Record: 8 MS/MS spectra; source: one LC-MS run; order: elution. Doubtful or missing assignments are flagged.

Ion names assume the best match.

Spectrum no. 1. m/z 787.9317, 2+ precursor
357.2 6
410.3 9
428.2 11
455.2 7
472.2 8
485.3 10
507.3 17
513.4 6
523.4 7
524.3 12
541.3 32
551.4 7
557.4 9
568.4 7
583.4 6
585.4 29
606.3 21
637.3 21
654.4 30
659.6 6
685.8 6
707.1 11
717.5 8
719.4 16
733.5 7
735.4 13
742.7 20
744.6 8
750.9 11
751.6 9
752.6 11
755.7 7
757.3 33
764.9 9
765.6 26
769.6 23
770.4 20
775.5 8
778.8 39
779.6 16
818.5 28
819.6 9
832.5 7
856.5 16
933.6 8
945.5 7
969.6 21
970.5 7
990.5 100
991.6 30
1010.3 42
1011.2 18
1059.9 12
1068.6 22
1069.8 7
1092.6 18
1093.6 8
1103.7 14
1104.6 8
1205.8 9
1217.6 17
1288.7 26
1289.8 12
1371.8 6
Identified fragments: y4 507.3, y5 +V 606.3, y6 +I 719.4, y7 +V 818.5, y8 +D 933.6, y9 +G 990.5, y10 +I 1103.7, y11 +N 1217.6, y12 +A 1288.7, b4 472.2, b5 +I 585.4, b7 +GD 757.3, b8 +V 856.5, b9 +I 969.6, b9^2 485.3, b10 +V 1068.6, y13-H2O 1371.8, b4-NH3 455.2, b5-NH3 568.4, a5 557.4, p-H2O^2 778.8, y7+i 819.6, b9+i 970.5, y9+i 991.6, b10+i 1069.8, y10+i 1104.6, y12+i 1289.8
Leading candidate: (+57.02)-KTANIGDVIVC(+57.02)TVK - 40%; or K(+57.02)TANIGDVIVC(+57.02)TVK - 30%
The peaks do not settle the modification site.
Precursor neutral mass: 1573.849 Da

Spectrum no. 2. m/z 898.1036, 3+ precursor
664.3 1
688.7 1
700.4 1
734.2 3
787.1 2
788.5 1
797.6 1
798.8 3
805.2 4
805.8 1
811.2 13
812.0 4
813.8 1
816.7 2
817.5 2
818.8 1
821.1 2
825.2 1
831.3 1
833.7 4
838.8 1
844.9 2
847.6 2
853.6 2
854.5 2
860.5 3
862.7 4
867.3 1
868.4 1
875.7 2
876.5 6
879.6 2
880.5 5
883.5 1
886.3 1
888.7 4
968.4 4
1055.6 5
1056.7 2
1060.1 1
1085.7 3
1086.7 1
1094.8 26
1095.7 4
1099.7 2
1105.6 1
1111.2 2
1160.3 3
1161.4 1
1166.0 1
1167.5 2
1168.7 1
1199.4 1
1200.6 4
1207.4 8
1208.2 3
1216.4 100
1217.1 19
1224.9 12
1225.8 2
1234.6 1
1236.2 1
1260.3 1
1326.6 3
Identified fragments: y6 734.2, y9 +SFS 1055.6, y12 +TGI 1326.6, y23^2 1216.4, y23^3 811.2, b23^2 1224.9, y9+i 1056.7
Leading candidate: IM(+15.99)PNTNAQVGHSVTGISFSNNFDPK with an M+1 precursor - 98%
Intensity explained: 45%
Taxon: Staphylococcus aureus
Precursor neutral mass: 2691.289 Da (M+1 peak)

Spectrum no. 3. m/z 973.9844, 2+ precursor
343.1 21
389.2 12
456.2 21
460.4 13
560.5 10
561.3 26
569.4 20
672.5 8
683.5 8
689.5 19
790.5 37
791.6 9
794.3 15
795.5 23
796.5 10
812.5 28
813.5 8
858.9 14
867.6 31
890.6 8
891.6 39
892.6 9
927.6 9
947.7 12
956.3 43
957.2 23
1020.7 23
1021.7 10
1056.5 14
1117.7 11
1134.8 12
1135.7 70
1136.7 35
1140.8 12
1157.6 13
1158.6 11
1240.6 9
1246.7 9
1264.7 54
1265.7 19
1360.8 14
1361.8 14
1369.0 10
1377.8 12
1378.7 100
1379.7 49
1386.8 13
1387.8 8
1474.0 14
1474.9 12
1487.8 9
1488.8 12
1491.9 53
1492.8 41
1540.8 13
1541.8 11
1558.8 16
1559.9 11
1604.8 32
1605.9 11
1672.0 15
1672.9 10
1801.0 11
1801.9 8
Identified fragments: y3 +LQ(+0.98)K 389.2, y4 +A 460.4, y5 +T 561.3, y6 +Q 689.5, y7 +T 790.5, y8 +T 891.6, y9 +E 1020.7, y10 +D 1135.7, y11 +E 1264.7, y12 +N 1378.7, y13 +L 1491.9, y14 +I 1604.8, y15^2 +E 867.6, b3 +NVE 343.1, b4 +I 456.2, b5 +L 569.4, b6 +N 683.5, b7 +E 812.5, b8 +D 927.6, b9 +E 1056.5, b10 +T 1157.6, b12 +TQ 1386.8, b13 +T 1487.8, b14 +A 1558.8, b15 +L 1672.0, b16 +Q(+0.98) 1801.0, y6-NH3 672.5, y10-H2O 1117.7, y11-H2O 1246.7, y12-NH3 1361.8, b7-NH3 795.5, b11-H2O 1240.6, b14-H2O 1540.8, y7+i 791.6, b7-NH3+i 796.5, b7+i 813.5, y8+i 892.6, y9+i 1021.7, y10+i 1136.7, b10+i 1158.6, y11+i 1265.7, y12+i 1379.7, b12+i 1387.8, y13+i 1492.8, b14+i 1559.9, y14+i 1605.9, b15+i 1672.9, b16+i 1801.9
Leading candidate: NVEILNEDETTQTALQ(+0.98)K - 95%
Intensity explained: 82%
Taxon: Staphylococcus aureus
Precursor neutral mass: 1945.954 Da

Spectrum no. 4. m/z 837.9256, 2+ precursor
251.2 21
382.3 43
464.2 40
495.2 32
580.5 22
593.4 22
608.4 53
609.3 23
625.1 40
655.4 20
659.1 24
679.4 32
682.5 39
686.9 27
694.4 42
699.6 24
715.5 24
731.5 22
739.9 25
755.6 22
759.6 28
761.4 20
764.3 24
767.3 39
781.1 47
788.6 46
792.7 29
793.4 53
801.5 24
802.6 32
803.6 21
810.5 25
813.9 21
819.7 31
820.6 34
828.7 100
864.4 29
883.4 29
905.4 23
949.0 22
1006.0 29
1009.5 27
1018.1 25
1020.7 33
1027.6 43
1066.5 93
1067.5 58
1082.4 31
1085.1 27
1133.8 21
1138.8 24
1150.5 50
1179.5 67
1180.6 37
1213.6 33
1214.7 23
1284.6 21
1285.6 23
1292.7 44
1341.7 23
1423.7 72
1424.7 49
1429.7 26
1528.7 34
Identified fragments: y4 464.2, y5 +E 593.4, y6 +T 694.4, y7 +V 793.4, y8 +A 864.4, y9 +Y 1027.6, y11 +GE 1213.6, y12 +A 1284.6, y13^2 +I 699.6, y14^2 +Y 781.1, b7 810.5, y9-H2O 1009.5, p-H2O^2 828.7, y11+i 1214.7
Leading candidate: LYIAGEYAVTEPGYK with an M+1 precursor - 99%
Intensity explained: 24%
Taxon: Staphylococcus aureus
Precursor neutral mass: 1673.837 Da (M+1 peak)

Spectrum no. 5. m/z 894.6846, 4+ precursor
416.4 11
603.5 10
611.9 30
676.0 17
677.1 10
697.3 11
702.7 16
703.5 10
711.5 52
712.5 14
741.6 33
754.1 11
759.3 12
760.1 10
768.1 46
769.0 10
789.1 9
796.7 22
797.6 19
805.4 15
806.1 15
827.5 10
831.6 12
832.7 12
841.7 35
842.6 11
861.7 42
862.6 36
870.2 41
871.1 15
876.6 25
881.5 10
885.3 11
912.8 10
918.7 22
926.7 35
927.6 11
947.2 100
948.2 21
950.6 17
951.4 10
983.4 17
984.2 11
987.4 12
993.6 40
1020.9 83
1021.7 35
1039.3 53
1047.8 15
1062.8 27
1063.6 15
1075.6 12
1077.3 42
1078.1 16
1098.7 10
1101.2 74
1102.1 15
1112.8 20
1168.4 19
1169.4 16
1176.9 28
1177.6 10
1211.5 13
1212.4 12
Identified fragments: y7 831.6, y13^2 741.6, y15^2 +IQ 861.7, y16^2 +I 918.7, y17^2 +G 947.2, y18^2 +F 1020.9, y19^2 +L 1077.3, y20^2 +A 1112.8, y21^2 +Q 1176.9, y26^3 993.6, y27^3 +H 1039.3, y28^3 +A 1062.8, y29^3 +D 1101.2, b7 881.5, b10^2 +PED 611.9, b11^2 +Q 676.0, b12^2 +A 711.5, b13^2 +L 768.1, b14^2 +F 841.7, b15^2 +G 870.2, b16^2 +I 926.7, y9 or b19^2 1075.6
Leading candidate: C(+57.02)LDAHQRPEDQALFGIIQGGEYEDLREQSAK with an M+2 precursor - 90%
Intensity explained: 58%
Taxon: Staphylococcus aureus
Precursor neutral mass: 3574.709 Da (M+2 peak)

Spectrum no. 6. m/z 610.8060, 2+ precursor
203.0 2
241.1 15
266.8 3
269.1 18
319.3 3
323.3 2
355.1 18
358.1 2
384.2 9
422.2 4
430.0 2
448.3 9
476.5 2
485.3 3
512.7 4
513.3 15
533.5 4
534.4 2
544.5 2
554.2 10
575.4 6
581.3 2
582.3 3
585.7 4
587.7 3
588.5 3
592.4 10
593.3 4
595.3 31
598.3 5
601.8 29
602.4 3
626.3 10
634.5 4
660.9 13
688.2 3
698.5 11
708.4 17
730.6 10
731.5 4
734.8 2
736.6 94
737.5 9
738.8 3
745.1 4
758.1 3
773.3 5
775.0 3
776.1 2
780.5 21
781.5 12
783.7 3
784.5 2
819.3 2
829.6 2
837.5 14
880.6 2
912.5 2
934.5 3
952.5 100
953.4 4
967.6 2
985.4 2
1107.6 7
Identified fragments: none
Leading candidate: unknown
Precursor neutral mass: 1219.597 Da

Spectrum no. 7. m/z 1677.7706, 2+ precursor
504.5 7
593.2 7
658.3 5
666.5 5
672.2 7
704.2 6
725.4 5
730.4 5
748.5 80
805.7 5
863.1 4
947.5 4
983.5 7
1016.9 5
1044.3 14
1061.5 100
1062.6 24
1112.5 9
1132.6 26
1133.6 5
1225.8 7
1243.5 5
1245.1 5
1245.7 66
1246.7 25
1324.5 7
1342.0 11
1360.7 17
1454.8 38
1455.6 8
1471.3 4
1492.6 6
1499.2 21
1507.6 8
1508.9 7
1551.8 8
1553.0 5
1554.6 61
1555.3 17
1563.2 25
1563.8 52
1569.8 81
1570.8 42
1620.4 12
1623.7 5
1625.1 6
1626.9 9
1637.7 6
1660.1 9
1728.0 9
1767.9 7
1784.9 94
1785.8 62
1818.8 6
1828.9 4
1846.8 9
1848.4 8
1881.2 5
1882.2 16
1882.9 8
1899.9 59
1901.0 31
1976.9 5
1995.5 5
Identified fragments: y6 748.5, y9 +PTD 1061.5, y10 +A 1132.6, y11 +L 1245.7, y12 +D 1360.7, y13 +F 1507.6, y15 +GY 1728.0, y16 +G 1784.9, y17 +D 1899.9, y24^2 1342.0, y28^2 1563.2, b9 983.5, b10 +E 1112.5, b11 +L 1225.8, b13 +ND 1454.8, b14 +D 1569.8, b15 +G 1626.9, b17 +GY 1846.8, y6-H2O 730.4, y8-NH3 947.5, y16-NH3 1767.9, y17-NH3 1882.9, b14-H2O 1551.8, b17-H2O 1828.9, b18-NH3 1976.9, a17 1818.8, y9+i 1062.6, y10+i 1133.6, y11+i 1246.7, b13+i 1455.6, b14+i 1570.8, y16+i 1785.8, y17+i 1901.0
Leading candidate: LDEKGEPTLELNDDGGYFDLAPTDLGENC(+57.02)R with an M+1 precursor - 99%
Intensity explained: 73%
Precursor neutral mass: 3353.527 Da (M+1 peak)

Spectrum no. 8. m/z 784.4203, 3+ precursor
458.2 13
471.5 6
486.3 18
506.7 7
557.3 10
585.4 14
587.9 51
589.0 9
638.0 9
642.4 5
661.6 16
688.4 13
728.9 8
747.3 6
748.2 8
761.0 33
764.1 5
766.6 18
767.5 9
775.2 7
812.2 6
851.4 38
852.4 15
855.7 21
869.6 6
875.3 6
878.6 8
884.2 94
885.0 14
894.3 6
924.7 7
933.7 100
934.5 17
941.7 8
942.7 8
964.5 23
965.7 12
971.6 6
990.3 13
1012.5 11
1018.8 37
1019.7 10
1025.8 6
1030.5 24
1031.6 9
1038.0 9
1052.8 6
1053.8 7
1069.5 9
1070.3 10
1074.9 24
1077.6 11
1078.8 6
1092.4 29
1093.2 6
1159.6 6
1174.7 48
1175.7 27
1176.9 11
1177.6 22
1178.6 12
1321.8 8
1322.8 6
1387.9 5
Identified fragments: y5 688.4, y6 +Y 851.4, y7 +L 964.5, y8 +L 1077.6, y9 +P 1174.7, y9^2 587.9, y10 +F 1321.8, y10^2 661.6, y12^2 +TA 747.3, y14^2 +SE 855.7, y15^2 +G 884.2, y16^2 +V 933.7, y17^2 +I 990.3, y18^2 +G 1018.8, y19^2 +F 1092.4, y20^3 +P 761.0, b5 486.3, b6 +V 585.4, b7 +G 642.4, b11 1030.5, b12 +F 1177.6, b13^2 +P 638.0, b19^2 1053.8, b11-H2O^2 506.7, b12-H2O 1159.6, y6+i 852.4, y7+i 965.7, b11+i 1031.6, y8+i 1078.8, y9+i 1175.7, b12+i 1178.6, y10+i 1322.8
Leading candidate: APFGIVGSETAFPLLYTH(+57.02)FVK - 65%; or APFGIVGSETAFPLLYTHFVK(+57.02) - 5%
The peaks do not settle the modification site.
Precursor neutral mass: 2350.239 Da

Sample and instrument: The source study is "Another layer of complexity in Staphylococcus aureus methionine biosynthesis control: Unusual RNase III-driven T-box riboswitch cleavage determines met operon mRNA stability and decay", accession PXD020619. Origin (species): Staphylococcus aureus subsp. aureus str. Newman. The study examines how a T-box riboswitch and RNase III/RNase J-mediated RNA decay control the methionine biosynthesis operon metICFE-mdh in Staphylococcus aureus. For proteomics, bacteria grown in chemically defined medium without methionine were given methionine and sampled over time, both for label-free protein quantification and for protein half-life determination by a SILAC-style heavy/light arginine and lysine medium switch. The sample: strain: Newman; material: cells; medium: chemically defined medium without methionine; treatment: methionine addition after methionine deprivation; dose: 10 mM methionine; time: 240 min after methionine addition; method: Orbitrap Elite, label-free. Peptides were generated by digestion with trypsin. These are CID spectra. Expect fragment mass errors of up to 0.5 m/z.